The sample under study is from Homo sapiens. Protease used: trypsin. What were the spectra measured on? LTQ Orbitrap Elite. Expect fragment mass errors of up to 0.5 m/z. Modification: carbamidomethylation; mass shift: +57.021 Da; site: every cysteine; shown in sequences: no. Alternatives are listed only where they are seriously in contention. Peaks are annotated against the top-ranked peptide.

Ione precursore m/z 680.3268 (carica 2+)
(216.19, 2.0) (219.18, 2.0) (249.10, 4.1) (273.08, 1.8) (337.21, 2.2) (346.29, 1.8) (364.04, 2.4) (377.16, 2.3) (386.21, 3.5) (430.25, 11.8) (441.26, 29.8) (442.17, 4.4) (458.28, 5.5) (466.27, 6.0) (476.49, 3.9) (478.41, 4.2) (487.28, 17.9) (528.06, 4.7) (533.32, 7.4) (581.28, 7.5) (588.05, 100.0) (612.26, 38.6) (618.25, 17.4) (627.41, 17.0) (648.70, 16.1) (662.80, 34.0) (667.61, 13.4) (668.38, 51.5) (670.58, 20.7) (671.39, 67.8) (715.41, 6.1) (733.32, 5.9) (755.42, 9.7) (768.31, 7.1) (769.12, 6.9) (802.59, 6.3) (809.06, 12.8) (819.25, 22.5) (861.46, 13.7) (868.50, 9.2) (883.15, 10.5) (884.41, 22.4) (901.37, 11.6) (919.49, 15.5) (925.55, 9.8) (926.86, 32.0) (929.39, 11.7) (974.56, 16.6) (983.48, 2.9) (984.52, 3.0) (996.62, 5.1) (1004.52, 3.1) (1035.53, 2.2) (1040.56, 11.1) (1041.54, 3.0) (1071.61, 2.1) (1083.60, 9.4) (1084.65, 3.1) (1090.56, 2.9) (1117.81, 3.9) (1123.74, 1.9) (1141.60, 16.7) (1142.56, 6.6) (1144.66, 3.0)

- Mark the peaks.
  {"y3+ +PYR[+6.0201]": 441.26, "y4+ +W": 627.41, "y5+ +Q": 755.42, "y6+ +E": 884.41, "y7+ +V": 983.48, "y8+ +G": 1040.56, "y9+ +T": 1141.60, "b2+ +AM[+15.9949]": 219.18, "b4+ +TG": 377.16, "b7+ +VEQ": 733.32, "b8+ +W": 919.49, "b5-H2O+": 458.28, "b7-H2O+": 715.41, "b8-H2O+": 901.37, "precursor-H2O++": 671.39, "y3+ iso1": 442.17, "y8+ iso1": 1041.54, "y9+ iso1": 1142.56}

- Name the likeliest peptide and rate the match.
  1. AM[+15.9949]TGVEQWPYR[+6.0201]	very high, 99%

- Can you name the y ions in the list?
  y3, y4, y5, y6, y7, y8 and y9.

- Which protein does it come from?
  T-complex protein 1 subunit gamma (CCT3, P49368), residues 428 to 438.

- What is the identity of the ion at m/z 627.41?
  You are looking at y4+ at m/z 627.41, which corresponds to the last 4 residues (WPYR), charge 1+.